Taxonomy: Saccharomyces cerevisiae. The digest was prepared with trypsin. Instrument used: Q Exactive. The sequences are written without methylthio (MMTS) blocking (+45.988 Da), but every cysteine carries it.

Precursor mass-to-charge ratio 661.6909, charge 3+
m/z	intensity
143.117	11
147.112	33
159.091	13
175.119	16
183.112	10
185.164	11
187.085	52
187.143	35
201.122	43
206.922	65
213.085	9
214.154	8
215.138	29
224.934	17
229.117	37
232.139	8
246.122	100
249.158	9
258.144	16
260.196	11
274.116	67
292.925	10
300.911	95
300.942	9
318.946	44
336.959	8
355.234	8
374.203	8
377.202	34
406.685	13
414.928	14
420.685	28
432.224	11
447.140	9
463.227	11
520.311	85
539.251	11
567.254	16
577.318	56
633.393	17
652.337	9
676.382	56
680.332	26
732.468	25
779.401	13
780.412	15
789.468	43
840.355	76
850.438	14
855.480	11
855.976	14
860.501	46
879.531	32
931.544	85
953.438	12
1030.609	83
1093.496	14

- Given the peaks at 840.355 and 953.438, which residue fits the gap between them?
  Here the gap is 113.083, a match for leucine or isoleucine (L/I) with its residue mass of 113.084.

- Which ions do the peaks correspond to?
  147.112: y1, 159.091: W immonium, 183.112: int(SL-H2O), 187.143: int(LT-CO), 201.122: int(SL), 215.138: int(LT), 246.122: a2, 258.144: y2-H2O, 274.116: b2, 355.234: int(IVAA), 377.202: y3, 420.685: b7(2+), 577.318: y5, 676.382: y6, 789.468: y7, 840.355: b7, 855.480: y16(2+), 855.976: y16(2+) M+1, 860.501: y8, 931.544: y9, 953.438: b8, 1030.609: y10

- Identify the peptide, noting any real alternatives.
    SWDGKEHIVAALVSLTEK | 99%

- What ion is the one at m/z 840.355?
  The peak at m/z 840.355 is assigned to b7, which represents the first 7 residues (SWDGKEH), charge 1+.

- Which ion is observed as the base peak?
  m/z 246.122 = a2; the first 2 residues (SW), charge 1+, minus CO.

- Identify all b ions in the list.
  b2, b7 and b8.